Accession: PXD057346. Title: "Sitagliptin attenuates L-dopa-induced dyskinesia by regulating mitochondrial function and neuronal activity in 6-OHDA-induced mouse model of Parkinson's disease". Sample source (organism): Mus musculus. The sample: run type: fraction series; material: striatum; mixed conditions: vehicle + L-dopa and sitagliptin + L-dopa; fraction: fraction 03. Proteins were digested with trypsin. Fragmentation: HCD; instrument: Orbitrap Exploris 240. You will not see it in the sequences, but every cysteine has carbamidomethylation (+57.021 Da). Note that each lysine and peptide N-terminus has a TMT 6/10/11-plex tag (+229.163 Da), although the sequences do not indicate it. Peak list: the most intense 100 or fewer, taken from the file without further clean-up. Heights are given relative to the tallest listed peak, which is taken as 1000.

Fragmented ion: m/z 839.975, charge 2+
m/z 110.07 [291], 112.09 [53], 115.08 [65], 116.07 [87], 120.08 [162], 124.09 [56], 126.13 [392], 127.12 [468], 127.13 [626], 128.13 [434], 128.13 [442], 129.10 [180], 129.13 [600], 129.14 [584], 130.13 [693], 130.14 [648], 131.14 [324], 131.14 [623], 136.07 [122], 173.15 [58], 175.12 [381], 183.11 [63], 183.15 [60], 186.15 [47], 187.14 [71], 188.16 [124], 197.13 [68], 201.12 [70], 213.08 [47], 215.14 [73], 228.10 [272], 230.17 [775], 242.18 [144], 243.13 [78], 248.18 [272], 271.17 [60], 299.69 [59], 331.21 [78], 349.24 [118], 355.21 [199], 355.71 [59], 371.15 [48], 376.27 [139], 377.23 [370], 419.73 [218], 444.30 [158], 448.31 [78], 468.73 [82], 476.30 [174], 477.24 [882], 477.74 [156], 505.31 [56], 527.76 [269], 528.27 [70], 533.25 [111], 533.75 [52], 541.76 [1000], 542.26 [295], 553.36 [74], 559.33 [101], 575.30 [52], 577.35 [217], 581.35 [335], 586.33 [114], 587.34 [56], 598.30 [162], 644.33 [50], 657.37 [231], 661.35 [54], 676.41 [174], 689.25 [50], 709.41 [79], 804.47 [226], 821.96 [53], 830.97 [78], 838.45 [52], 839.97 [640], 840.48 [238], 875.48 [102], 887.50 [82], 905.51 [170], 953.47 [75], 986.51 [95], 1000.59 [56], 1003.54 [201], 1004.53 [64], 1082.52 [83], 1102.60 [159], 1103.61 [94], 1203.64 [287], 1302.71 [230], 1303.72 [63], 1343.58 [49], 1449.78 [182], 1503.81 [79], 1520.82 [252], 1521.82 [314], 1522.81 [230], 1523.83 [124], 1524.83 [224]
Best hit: FVTVQTISGTGALR
ID confidence: high, 99%
Competing matches: none
Calculated mass: 1677.9617 Da
Backbone bonds with an ion: 8 of 13
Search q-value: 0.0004
From protein: Aspartate aminotransferase, mitochondrial (Got2, P05202)
Observed mass: 1677.935 Da
Order not shown by the fragments: S8-L13
Ions assigned: 175.12 = y1+, 661.35 = y7+, 875.48 = y9+, 1003.54 = y10+, 1102.60 = y11+, 1203.64 = y12+, 1302.71 = y13+, 377.23 = b1+, 476.30 = b2+, 577.35 = b3+, 676.41 = b4+, 804.47 = b5+, 905.51 = b6+, 271.17 = y2-NH3+, 644.33 = y7-NH3+, 986.51 = y10-NH3+, 559.33 = b3-H2O+, 887.50 = b6-H2O+, 1000.59 = b7-H2O+, 349.24 = a1+, 448.31 = a2+, 830.97 = p-H2O++, 839.97 = p++, 112.09 = R-NH3 immonium, 120.08 = F immonium, 230.17 = whole tag, 126.13 = reporter, 127.12 = reporter, 127.13 = reporter, 128.13 = reporter, 128.13 = reporter, 129.13 = reporter, 129.14 = reporter, 130.13 = reporter, 130.14 = reporter, 131.14 = reporter, 131.14 = reporter, 840.48 = p++ 13C, 1004.53 = y10+ 13C, 1103.61 = y11+ 13C, 1303.72 = y13+ 13C